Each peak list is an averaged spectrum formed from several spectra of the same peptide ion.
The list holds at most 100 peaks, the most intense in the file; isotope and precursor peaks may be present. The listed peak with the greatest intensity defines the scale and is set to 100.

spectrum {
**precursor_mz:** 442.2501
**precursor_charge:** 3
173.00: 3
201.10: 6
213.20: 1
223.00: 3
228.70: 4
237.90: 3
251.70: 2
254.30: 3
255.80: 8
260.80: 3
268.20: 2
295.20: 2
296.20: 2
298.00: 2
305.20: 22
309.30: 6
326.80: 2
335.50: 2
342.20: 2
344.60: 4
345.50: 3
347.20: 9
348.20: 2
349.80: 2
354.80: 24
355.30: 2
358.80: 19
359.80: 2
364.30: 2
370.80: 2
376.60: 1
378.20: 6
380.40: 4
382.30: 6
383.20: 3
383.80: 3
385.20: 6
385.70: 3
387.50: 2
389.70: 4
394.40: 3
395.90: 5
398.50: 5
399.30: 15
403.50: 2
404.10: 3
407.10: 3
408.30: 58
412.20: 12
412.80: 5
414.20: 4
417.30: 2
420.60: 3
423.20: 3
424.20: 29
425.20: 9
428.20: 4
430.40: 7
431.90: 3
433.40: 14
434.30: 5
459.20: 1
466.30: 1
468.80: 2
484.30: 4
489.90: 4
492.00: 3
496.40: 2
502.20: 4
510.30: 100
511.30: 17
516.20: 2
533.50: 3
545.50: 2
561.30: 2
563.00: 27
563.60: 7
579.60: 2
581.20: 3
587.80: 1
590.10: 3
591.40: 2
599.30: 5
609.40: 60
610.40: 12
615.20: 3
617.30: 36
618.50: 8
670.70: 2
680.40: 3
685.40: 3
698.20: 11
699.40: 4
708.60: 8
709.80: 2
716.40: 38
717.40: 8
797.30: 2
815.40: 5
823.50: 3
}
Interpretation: TVTSLDVVYSLK (very strong)
Modifications: none
Explained intensity: 61%
Bond coverage: 6 of 11
Protein's organism: Schizosaccharomyces pombe
Residues whose order the peaks leave open: T1-V2, T3-L5, S10-K12
Identified fragments: 201.10 is b2, 305.20 is y5²⁺, 347.20 is y3, 354.80 is y6²⁺, 358.80 is b7²⁺, 399.30 is b8-H2O²⁺, 408.30 is b8²⁺, 412.20 is y7²⁺, 484.30 is b5-H2O, 502.20 is b5, 510.30 is y4, 511.30 is y4 isotope, 563.00 is y10²⁺, 609.40 is y5, 610.40 is y5 isotope, 617.30 is b6, 716.40 is b7, 717.40 is b7 isotope, 815.40 is b8, 823.50 is y7

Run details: Material from Schizosaccharomyces pombe was analysed. Fragmentation mode: CID. Low-resolution MS/MS; allow 0.5 m/z on fragment masses.